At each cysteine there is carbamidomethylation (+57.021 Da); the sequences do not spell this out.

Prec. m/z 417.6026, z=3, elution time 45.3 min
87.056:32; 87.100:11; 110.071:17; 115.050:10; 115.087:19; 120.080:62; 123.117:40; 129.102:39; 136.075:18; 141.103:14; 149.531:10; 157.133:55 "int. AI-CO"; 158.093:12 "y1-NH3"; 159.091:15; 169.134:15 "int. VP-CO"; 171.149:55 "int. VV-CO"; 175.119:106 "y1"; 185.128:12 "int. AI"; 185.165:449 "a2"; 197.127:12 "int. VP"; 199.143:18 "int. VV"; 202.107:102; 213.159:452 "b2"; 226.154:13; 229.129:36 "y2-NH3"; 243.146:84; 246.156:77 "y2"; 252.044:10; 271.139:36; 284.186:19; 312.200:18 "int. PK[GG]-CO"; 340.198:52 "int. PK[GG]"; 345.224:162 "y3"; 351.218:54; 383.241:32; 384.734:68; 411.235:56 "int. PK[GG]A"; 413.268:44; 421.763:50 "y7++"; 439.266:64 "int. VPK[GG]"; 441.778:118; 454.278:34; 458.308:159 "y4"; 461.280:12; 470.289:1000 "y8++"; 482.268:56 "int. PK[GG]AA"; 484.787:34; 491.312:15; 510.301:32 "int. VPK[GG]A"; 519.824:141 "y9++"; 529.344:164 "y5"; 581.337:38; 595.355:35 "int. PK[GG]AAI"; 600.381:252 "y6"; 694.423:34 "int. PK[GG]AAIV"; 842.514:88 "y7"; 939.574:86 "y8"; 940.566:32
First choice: IVVPK[GG]AAIVAR
Confidence in the match: confident, 99%
Modifications: a diglycine remnant of ubiquitin on K5; Chemical formula: C57H103N17O14; Backbone bonds with an ion: 9 of 10; Precursor neutral mass: 1249.786 Da; Order taken from the database: I1-V2

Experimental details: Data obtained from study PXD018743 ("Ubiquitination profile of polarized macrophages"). The sample is from Mus musculus. Sample details: material: macrophages; treatment: interleukin-4; extract: K-ε-GG ubiquitin remnant peptide enrichment. For digestion, trypsin was used. Instrument = Q Exactive; fragmentation = HCD.